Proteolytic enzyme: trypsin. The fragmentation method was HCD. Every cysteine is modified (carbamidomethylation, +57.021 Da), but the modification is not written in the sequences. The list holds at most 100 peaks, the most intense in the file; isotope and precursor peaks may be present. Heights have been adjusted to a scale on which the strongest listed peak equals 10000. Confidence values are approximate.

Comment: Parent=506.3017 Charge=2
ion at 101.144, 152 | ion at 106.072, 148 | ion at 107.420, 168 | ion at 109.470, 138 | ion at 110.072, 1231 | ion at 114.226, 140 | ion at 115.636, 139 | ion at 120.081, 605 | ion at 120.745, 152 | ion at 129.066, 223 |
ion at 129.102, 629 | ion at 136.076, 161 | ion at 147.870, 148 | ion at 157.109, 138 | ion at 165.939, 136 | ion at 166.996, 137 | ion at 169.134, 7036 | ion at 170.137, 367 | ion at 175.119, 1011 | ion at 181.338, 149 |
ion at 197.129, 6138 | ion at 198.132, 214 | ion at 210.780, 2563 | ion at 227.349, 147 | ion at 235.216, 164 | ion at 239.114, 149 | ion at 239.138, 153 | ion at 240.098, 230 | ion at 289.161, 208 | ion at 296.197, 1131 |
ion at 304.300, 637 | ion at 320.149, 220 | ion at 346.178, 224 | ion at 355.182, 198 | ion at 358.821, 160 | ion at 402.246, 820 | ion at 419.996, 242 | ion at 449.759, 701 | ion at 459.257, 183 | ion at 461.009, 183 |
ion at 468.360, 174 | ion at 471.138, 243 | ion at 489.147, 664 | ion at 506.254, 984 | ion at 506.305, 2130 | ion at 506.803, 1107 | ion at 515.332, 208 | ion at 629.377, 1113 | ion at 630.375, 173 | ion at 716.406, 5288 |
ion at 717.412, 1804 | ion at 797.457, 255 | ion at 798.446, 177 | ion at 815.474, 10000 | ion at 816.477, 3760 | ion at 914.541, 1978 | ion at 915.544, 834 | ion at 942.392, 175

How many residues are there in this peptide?
Residues: 9.

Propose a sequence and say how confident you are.
- PVVSNILNR (confident)

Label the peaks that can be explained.
157.109 → y1-18
169.134 → a2
170.137 → a2 iso1
175.119 → y1
197.129 → b2
198.132 → b2 iso1
289.161 → y2
296.197 → b3
402.246 → y3
506.305 → precursor^2
506.803 → precursor^2 iso1
515.332 → y4
629.377 → y5
630.375 → y5 iso1
716.406 → y6
717.412 → y6 iso1
797.457 → y7-18
798.446 → y7-17
815.474 → y7
816.477 → y7 iso1
914.541 → y8
915.544 → y8 iso1

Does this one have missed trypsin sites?
None present.

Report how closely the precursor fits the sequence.
Compared with the calculated m/z (506.3009), the error amounts to +1.5 ppm.

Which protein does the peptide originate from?
Zinc finger protein 280A (ZNF280A, P59817), residues 57 to 65 (other genes whose proteins hold it: 1).

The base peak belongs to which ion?
m/z 815.474 is identified as y7, representing the last 7 residues (VSNILNR), charge 1+.